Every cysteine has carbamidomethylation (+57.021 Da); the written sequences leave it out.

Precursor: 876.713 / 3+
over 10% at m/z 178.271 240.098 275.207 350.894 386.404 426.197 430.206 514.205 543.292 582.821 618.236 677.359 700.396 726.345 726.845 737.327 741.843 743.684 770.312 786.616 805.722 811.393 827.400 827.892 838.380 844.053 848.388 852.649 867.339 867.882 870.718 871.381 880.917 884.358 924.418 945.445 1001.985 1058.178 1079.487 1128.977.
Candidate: no reliable match

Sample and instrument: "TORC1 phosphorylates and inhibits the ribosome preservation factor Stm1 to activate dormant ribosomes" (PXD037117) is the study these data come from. The study covers Saccharomyces cerevisiae and Homo sapiens. Conditions of this sample: extract: phosphopeptides (Fe(III)-IMAC enrichment). Instrument | Orbitrap Fusion Lumos.